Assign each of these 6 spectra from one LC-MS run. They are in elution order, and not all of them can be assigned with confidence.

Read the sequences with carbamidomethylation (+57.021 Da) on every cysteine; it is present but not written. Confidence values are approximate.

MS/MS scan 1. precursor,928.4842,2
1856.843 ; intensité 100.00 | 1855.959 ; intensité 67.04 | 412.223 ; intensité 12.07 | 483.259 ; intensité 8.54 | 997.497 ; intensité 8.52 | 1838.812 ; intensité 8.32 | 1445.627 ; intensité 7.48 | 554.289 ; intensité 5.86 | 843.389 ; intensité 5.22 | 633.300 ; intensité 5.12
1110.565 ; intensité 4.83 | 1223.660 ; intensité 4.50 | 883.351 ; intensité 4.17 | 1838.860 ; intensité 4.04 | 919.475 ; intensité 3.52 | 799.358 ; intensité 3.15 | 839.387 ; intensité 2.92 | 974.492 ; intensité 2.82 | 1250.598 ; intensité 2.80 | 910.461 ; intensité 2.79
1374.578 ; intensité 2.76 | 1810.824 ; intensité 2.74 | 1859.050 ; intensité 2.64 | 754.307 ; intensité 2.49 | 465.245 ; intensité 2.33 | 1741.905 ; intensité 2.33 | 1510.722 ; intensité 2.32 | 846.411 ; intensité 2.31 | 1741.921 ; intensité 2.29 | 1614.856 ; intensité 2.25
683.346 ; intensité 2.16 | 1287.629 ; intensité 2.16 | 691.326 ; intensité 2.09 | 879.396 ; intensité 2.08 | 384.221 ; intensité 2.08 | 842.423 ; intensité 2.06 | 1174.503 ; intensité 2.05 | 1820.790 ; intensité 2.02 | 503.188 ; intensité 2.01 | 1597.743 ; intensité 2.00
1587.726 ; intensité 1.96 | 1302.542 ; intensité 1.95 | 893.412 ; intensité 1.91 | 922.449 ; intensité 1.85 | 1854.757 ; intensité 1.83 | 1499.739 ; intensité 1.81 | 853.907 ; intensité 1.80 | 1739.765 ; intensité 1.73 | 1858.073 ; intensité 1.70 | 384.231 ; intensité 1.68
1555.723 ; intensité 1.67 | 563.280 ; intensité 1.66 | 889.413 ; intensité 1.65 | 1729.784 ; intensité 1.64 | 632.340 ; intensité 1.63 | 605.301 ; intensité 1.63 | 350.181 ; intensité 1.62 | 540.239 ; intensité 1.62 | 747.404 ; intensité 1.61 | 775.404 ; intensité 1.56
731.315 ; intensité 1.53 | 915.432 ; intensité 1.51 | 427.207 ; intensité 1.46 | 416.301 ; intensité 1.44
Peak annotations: parent = 1855.96, y(8) = 997.50, b(5) = 633.30, y(9) = 1110.57, y(10) = 1223.66, parent-H2O 2+ = 919.48, y(7) = 910.46, y(14) = 1741.91, b(14)-H2O 2+ = 846.41, b(4)-NH3 = 503.19, a(5) = 605.30, y(6) = 747.40, y(3) = 416.30
Suggested sequence: NQYNLLLSYTN[Deamidated]DIRK (tentative, 50%) / NQYNILLSYTN[Deamidated]DIRK (speculative, 15%) / anything else (speculative, 35%)

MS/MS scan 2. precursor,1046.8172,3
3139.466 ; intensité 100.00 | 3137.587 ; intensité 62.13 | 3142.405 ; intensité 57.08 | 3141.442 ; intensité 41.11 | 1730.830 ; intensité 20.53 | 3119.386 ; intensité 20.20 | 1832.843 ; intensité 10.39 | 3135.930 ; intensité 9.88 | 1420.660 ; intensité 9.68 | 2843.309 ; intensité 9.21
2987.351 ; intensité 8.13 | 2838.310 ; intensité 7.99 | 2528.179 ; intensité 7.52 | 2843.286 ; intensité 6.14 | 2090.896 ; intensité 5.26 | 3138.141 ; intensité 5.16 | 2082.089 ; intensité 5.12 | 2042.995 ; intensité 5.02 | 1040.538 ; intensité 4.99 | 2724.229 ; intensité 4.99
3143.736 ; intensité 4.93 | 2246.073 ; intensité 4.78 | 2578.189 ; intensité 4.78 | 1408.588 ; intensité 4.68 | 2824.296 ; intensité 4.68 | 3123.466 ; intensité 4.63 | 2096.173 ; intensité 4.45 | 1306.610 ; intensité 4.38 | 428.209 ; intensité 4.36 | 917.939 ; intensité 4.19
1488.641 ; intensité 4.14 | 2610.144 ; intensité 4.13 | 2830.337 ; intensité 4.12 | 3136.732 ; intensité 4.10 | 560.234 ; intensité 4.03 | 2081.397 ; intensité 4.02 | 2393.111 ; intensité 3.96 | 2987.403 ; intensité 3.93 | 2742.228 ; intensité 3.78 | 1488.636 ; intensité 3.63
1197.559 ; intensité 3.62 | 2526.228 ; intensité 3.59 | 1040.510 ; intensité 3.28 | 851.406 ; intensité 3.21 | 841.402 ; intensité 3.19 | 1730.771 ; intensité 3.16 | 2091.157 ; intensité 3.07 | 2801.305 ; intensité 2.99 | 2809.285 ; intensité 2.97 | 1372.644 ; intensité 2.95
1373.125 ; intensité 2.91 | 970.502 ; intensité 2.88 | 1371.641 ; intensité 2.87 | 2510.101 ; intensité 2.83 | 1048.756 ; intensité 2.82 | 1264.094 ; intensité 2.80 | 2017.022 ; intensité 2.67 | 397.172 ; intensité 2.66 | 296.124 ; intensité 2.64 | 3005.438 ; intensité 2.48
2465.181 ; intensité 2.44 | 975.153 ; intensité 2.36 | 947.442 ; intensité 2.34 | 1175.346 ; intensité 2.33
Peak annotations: y(15) = 1832.84, b(25)-H2O = 2987.35, y(17) = 2043.00, b(23)-NH3 = 2724.23, b(19) = 2246.07, b(22) = 2578.19, b(24)-H2O = 2824.30, y(24) = 2830.34, y(4) = 560.23, b(20) = 2393.11, y(3) = 397.17, y(2) = 296.12
Suggested sequence: CFDSNDKEVPIPPNYKDLIM[Oxidation]NAYTYN via the M+1 peak (tentative, 55%) / anything else (tentative, 45%)

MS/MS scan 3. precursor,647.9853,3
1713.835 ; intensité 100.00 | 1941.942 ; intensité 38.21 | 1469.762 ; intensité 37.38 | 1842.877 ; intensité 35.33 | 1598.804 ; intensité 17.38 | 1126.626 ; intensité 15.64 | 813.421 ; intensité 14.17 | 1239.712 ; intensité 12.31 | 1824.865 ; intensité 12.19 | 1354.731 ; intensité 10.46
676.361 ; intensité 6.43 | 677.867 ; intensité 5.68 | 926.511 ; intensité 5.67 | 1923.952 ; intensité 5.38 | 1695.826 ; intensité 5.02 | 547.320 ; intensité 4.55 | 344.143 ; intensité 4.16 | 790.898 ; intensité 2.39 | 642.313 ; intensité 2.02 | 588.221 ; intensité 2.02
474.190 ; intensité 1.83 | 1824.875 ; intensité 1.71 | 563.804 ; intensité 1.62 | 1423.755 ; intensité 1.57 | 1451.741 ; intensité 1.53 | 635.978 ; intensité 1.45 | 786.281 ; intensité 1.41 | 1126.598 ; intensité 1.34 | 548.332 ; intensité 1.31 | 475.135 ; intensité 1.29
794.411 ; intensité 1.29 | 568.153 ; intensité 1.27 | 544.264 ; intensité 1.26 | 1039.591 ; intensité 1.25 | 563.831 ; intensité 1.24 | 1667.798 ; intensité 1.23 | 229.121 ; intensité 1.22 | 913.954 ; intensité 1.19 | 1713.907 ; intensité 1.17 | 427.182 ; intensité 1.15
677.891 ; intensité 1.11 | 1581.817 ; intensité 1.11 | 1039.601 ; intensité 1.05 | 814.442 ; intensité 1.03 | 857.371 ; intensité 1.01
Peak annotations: y(14) = 1713.84, parent = 1941.94, y(12) = 1469.76, y(13) = 1598.80, y(9) = 1126.63, y(10) = 1239.71, y(11) = 1354.73, y(11) 2+ = 677.87, y(7) = 926.51, y(14)-H2O = 1695.83, b(3) = 344.14, y(13)-H2O 2+ = 790.90, parent-NH3 3+ = 642.31, b(5) = 588.22, y(12)-H2O = 1451.74, b(14) = 1667.80, b(2) = 229.12, y(8) = 1039.60
Suggested sequence: IDDEDDISLQ[Ammonia-loss]RLDRQK (speculative, 35%) / IDDEDDISLQRLDRQ[Ammonia-loss]K (speculative, 35%) / anything else (speculative, 30%)

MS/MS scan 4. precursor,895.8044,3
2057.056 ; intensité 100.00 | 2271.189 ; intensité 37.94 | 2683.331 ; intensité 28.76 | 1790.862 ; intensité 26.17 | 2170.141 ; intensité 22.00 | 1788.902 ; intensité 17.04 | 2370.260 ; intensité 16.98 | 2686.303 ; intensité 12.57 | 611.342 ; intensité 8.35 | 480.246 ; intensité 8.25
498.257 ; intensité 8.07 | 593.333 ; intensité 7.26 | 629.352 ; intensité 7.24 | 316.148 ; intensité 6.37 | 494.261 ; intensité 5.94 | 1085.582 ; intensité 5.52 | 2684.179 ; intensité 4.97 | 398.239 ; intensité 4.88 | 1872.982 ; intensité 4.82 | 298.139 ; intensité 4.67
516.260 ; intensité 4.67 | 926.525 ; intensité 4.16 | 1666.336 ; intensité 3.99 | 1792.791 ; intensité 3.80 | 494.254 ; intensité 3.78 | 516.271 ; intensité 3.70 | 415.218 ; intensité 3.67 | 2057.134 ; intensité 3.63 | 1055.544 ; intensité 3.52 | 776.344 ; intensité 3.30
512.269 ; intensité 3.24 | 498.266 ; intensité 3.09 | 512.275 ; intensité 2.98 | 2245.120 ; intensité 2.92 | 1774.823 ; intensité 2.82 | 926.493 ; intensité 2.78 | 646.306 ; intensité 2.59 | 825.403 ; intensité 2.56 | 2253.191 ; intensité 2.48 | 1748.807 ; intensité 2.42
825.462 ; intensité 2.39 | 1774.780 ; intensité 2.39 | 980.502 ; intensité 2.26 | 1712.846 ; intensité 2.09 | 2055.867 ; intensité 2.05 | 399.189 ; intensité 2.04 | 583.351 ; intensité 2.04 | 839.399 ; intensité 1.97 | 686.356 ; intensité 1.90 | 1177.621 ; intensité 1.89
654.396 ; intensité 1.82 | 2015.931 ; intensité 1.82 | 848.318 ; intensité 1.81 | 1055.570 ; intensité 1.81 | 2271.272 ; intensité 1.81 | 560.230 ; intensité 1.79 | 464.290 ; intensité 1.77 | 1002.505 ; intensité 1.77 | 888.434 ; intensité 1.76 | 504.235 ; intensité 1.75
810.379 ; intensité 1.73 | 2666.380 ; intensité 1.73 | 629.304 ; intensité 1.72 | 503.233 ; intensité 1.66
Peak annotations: y(20) = 2057.06, y(22) = 2271.19, y(21) = 2170.14, y(23) = 2370.26, b(6)-H2O = 611.34, b(5)-H2O = 498.26, b(6) = 629.35, b(3) = 316.15, y(21) 2+ = 1085.58, y(4) = 398.24, y(18) = 1872.98, b(3)-H2O = 298.14, b(5) = 516.27, b(4) = 415.22, y(11) = 1055.54, y(22)-H2O = 2253.19, y(9) = 825.46, y(19) 2+ = 980.50, y(7) = 654.40
Suggested sequence: ESVVTLPSGLQ[Deamidated]YEIITEGNGAKPGPK (fair, 80%) / anything else (speculative, 20%)

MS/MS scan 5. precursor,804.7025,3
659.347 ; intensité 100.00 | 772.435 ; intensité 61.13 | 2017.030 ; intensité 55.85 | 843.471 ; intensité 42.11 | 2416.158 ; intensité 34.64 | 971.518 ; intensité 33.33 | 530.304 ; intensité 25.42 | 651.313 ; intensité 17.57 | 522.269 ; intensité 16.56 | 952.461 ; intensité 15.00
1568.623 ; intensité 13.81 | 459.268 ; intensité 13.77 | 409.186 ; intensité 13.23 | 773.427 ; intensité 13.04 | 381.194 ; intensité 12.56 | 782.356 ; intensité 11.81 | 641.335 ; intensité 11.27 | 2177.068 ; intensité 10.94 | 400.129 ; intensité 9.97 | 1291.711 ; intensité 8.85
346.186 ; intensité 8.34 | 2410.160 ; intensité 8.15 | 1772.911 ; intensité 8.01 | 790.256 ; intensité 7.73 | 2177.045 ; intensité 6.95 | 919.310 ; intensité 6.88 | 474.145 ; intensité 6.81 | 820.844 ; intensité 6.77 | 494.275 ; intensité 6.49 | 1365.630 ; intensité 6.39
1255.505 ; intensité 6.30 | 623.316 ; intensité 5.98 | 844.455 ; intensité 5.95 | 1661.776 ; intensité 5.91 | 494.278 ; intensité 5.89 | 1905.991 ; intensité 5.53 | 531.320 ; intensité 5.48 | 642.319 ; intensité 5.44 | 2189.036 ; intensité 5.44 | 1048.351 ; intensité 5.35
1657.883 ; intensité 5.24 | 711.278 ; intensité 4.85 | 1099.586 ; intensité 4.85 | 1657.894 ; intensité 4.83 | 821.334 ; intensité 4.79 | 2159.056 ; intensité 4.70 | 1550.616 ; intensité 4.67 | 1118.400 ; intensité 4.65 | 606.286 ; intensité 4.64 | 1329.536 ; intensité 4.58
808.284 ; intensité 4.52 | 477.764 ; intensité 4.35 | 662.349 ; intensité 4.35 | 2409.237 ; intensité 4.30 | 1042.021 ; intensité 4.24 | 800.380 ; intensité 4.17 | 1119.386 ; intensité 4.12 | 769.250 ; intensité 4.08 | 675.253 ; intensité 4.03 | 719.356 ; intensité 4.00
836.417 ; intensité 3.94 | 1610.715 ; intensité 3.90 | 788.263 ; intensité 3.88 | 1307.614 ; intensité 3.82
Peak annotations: y(6) = 659.35, y(7) = 772.44, y(8) = 843.47, y(9) = 971.52, y(5) = 530.30, b(6) = 651.31, b(5) = 522.27, b(14) = 1568.62, y(4) = 459.27, b(4) = 409.19, a(4) = 381.19, b(7) = 782.36, y(6)-H2O = 641.34, y(3) = 346.19, internal NDDE = 474.15, a(5) = 494.28, b(11) = 1255.51, a(6) = 623.32, y(6)-NH3 = 642.32, y(20)-H2O = 2189.04, y(10) = 1099.59, b(14)-H2O = 1550.62
Suggested sequence: GFGFIEMNDDEGQQAIEALNGR via the M+1 peak (good, 85%) / anything else (speculative, 15%)

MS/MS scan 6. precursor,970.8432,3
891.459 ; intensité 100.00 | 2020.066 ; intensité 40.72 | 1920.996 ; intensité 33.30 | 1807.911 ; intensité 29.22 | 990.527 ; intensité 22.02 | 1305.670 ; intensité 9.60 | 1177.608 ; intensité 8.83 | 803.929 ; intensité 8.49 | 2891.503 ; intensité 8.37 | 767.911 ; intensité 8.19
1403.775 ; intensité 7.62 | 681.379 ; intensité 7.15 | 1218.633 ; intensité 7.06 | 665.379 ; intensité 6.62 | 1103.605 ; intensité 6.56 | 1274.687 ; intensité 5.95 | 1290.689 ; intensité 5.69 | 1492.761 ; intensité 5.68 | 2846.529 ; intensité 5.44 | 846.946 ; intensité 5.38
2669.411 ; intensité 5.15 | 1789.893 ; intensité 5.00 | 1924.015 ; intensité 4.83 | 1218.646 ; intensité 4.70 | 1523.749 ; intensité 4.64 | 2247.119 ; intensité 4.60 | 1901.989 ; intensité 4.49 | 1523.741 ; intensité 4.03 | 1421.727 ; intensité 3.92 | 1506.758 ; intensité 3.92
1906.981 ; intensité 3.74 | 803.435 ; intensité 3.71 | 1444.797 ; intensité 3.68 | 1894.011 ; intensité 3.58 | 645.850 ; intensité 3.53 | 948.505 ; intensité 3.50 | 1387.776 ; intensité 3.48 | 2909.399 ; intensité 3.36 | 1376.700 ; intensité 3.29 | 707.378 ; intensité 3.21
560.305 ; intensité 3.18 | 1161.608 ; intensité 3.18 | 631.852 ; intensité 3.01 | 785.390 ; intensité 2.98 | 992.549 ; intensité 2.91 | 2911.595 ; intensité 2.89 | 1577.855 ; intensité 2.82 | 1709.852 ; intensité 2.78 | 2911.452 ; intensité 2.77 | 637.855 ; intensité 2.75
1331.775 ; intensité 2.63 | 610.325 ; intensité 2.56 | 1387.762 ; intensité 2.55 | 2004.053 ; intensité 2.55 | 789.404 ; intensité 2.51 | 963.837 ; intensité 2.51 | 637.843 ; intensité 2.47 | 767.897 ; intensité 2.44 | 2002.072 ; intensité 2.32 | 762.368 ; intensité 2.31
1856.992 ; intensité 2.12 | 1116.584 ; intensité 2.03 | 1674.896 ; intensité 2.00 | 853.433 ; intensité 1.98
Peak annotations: y(8) = 891.46, b(19) = 2020.07, b(18) = 1921.00, b(17) = 1807.91, y(9) = 990.53, y(12) = 1305.67, b(14) 2+ = 767.91, y(11) = 1218.63, b(6) = 665.38, y(10) = 1103.61, b(12) = 1274.69, b(16) 2+ = 846.95, b(17)-H2O = 1789.89, y(14) = 1523.74, b(15) 2+ = 803.44, b(13) = 1387.78, y(13) = 1376.70, y(6) = 707.38, y(5) = 560.31, b(11) = 1161.61, b(12) 2+ = 637.86, internal PIGNDL = 610.33, b(19)-H2O = 2002.07, y(14) 2+ = 762.37, b(18)-CH4SO = 1856.99
Suggested sequence: VMHIALPIGNDLLM[Oxidation]ASDIVPSFGQ[Deamidated]NLK (tentative, 45%) / VMHIALPIGNDLLM[Oxidation]ASDIVPSFGQN[Deamidated]LK (tentative, 40%) / anything else (speculative, 15%)

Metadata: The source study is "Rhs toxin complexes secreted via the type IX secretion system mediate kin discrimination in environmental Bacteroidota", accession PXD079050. Origin (species): Chryseobacterium nematophagum. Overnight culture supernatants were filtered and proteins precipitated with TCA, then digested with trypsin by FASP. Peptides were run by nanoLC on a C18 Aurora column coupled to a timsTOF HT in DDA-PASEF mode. Sample conditions: material: culture supernatant (secreted proteins); time: overnight culture; extract: TCA precipitation. The proteins were cleaved with trypsin. Spectra were acquired on timsTOF HT.